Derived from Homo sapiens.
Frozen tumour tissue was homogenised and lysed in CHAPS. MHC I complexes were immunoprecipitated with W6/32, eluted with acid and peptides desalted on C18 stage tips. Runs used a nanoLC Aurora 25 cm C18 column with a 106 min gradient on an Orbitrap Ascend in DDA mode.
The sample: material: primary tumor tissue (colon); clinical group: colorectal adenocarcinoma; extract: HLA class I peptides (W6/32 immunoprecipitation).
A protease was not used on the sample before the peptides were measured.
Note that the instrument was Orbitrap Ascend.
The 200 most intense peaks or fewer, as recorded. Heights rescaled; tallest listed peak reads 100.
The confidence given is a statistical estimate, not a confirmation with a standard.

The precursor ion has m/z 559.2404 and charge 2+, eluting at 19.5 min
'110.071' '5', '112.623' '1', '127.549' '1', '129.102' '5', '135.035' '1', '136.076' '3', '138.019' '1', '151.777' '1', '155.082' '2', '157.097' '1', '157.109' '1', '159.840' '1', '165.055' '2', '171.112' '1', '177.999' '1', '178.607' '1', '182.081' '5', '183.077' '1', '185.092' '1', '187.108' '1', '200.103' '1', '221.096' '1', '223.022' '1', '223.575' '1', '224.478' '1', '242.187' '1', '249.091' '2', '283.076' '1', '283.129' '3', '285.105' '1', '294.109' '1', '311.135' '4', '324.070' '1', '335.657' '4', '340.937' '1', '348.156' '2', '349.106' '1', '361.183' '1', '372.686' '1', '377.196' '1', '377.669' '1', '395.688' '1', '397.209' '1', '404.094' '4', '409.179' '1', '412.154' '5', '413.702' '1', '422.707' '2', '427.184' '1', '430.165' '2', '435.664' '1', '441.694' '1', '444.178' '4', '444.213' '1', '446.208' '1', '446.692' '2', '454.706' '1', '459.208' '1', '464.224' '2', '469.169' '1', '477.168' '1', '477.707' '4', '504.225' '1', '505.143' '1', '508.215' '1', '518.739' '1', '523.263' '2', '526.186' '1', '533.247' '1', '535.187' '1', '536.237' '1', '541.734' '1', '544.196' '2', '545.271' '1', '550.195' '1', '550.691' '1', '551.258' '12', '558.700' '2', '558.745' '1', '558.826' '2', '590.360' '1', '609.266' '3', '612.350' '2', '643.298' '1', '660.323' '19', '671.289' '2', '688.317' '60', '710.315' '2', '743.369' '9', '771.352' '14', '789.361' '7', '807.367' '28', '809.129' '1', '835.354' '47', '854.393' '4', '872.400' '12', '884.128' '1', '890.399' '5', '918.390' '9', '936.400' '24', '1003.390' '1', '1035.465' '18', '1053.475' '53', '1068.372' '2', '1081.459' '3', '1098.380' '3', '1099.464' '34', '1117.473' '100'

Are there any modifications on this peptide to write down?
Yes. Modification(s): oxidation on M7.

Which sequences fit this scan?
#1 RGYSSHM[+15.9949]TY [almost certain, 99%]

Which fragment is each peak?
Imm-H (110.071); Imm-Y (136.076); y1 (182.081); y2 (283.129); b6-H2O(2+) (335.657); b3 (377.196); y3-H2O (412.154); y3 (430.165); b4 (464.224); a5 (523.263); b5-H2O (533.247); b5 (551.258); a6 (660.323); b6-NH3 (671.289); b6 (688.317); b7-CH4SO (771.352); b7 (835.354); b8-CH4SO (872.400); b8-H2O (918.390); b8 (936.400); prec (1117.473)

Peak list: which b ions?
b3, b4, b5, b6, b7 and b8.

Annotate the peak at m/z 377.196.
The peak at m/z 377.196 is assigned to b3, which represents the first 3 residues (RGY), charge 1+.

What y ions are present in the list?
y1, y2 and y3.

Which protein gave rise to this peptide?
Inositol polyphosphate 5-phosphatase K (INPP5K, Q9BT40), residues 298 to 306.